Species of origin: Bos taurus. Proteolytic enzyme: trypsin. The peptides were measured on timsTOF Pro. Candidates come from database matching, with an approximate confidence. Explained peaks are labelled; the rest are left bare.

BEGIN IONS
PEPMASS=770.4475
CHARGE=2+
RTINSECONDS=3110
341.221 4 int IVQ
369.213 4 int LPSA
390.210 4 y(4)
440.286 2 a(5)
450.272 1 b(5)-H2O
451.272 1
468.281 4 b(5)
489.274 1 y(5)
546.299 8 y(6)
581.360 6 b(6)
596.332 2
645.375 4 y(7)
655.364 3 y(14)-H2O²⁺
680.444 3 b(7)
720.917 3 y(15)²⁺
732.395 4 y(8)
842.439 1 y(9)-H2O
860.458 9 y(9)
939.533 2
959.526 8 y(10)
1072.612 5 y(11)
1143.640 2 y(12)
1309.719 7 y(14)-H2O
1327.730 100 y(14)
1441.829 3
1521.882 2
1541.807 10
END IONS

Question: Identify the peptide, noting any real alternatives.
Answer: VLPSAIVQSVGVSAGR
Assignment confidence: 0.99
Close rivals: n/a

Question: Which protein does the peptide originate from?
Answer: Apoptosis-inducing factor 1, mitochondrial (AIFM1, A0AAA9SP56), residues 363 to 378.